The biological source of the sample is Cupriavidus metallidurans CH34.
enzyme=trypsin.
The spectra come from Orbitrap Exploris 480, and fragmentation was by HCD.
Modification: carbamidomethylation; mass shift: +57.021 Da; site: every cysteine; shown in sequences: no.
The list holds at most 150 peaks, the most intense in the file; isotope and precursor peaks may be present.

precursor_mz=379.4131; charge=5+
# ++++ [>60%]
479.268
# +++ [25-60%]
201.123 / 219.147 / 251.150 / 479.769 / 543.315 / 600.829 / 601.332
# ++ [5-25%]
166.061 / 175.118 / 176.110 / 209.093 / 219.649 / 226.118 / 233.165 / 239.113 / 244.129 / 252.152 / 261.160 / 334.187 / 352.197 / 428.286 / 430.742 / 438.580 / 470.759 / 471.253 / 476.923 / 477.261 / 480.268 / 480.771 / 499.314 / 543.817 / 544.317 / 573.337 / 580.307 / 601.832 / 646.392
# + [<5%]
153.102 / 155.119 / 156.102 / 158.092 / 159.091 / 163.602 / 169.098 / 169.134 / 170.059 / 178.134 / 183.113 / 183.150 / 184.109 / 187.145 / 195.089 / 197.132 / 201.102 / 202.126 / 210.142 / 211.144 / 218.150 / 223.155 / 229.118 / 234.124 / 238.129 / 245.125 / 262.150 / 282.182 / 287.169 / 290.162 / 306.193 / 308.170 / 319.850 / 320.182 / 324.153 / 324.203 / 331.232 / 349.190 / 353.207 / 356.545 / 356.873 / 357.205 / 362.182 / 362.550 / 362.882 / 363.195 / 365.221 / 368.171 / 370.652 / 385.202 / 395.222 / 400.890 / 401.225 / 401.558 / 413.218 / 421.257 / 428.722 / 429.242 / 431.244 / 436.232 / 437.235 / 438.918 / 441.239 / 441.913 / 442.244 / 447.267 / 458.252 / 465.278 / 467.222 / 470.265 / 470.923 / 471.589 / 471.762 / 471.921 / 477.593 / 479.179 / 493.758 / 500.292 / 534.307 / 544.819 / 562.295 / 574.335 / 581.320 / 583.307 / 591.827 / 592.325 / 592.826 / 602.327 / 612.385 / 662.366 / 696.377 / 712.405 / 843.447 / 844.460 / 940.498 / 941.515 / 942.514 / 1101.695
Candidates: {"LHTLDIDKPMRPLTSR": "99%"}
PTMs: none
Calculated monoisotopic mass: 1892.0302 Da
Precursor mass error: -0.6 ppm
Cleavages seen: 13 of 15
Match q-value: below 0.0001
Species: Cupriavidus metallidurans
Measured neutral mass: 1892.029 Da
Order not fixed by the main ion series: L1-H2, P12-L13
Matched peaks: 158.09 -> y1-NH3, 175.12 -> y1, 183.15 -> internal PL-CO, 201.12 -> internal LD-CO, 202.13 -> internal LD-CO iso1, 211.14 -> internal PL, 223.16 -> a2, 229.12 -> internal LD, 239.11 -> internal HT, 244.13 -> internal DK, 245.13 -> y2-NH3, 251.15 -> b2, 252.15 -> b2 iso1, 262.15 -> y2, 287.17 -> y5^2+, 319.85 -> y8^3+, 320.18 -> y8^3+ iso1, 324.20 -> a3, 334.19 -> b3-H2O, 352.20 -> b3, 362.55 -> y9^3+, 362.88 -> y9^3+ iso1, 363.20 -> y3, 365.22 -> y6^2+, 385.20 -> internal PMR, 400.89 -> y10^3+, 401.23 -> y10^3+ iso1, 401.56 -> y10^3+ iso2, 430.74 -> y7^2+, 431.24 -> y7^2+ iso1, 438.58 -> y11^3+, 438.92 -> y11^3+ iso1, 447.27 -> b4-H2O, 465.28 -> b4, 467.22 -> internal HTLD, 470.27 -> y8-H2O^2+, 470.76 -> y8-NH3^2+, 476.92 -> y12^3+, 477.26 -> y12^3+ iso1, 477.59 -> y12^3+ iso2, 479.27 -> y8^2+, 479.77 -> y8^2+ iso1, 480.27 -> y8^2+ iso2, 480.77 -> y8^2+ iso3, 534.31 -> y9-H2O^2+, 543.32 -> y9^2+, 543.82 -> y9^2+ iso1, 544.32 -> y9^2+ iso2, 544.82 -> y9^2+ iso3, 562.30 -> b5-H2O, 573.34 -> y5, 580.31 -> b5, 591.83 -> y10-H2O^2+, 600.83 -> y10^2+, 601.33 -> y10^2+ iso1, 601.83 -> y10^2+ iso2, 712.41 -> y6-NH3, 843.45 -> y7-NH3, 940.50 -> y8-NH3